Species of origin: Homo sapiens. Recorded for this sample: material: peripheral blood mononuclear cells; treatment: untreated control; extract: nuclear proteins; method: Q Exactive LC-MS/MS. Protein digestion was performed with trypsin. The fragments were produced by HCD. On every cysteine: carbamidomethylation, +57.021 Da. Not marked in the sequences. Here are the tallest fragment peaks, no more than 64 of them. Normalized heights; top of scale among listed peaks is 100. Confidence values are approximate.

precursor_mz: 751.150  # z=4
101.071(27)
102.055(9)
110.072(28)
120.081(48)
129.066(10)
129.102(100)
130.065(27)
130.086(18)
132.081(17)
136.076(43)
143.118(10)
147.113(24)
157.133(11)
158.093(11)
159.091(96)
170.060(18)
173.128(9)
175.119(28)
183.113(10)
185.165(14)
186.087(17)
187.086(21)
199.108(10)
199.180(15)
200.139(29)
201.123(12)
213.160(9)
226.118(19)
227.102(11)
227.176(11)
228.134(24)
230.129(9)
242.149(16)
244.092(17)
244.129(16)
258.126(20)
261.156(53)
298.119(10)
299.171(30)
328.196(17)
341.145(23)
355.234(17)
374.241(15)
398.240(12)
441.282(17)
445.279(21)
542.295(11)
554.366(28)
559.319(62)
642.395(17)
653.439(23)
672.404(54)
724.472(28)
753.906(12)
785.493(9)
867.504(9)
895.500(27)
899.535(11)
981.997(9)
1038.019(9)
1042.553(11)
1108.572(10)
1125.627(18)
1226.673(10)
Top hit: AKQLLVAWQ[+0.9840]DQEGVHATPENLINALNK (prob. 60%) / AKQLLVAWQDQEGVHATPENLINALNK selected as M+1 (prob. 30%)
A deamidated peptide is hard to tell from a heavier isotope of the unmodified one.
Peak labels, assuming the first: {"101.071": "imm(Q)", "102.055": "imm(E)", "110.072": "imm(H)", "129.102": "y1-H2O", "130.086": "y1-NH3", "147.113": "y1", "158.093": "internal NA-CO", "159.091": "imm(W)", "183.113": "b2-NH3", "185.165": "internal LV-CO", "186.087": "internal NA", "199.108": "internal TP", "199.180": "internal LL-CO", "200.139": "b2", "213.160": "internal LV", "227.102": "internal PE", "227.176": "internal LL", "228.134": "internal NL", "230.129": "internal AW-CO", "242.149": "internal QL", "244.092": "internal DQ", "244.129": "y2-NH3", "258.126": "internal AW", "261.156": "y2", "299.171": "internal INA", "328.196": "b3", "341.145": "internal PEN", "355.234": "internal QLL", "374.241": "y3", "441.282": "b4", "445.279": "y4", "542.295": "y5-NH3", "554.366": "b5", "559.319": "y5", "653.439": "b6", "672.404": "y6", "724.472": "b7", "785.493": "y7", "899.535": "y8", "981.997": "y18++", "1125.627": "y10", "1226.673": "y11"}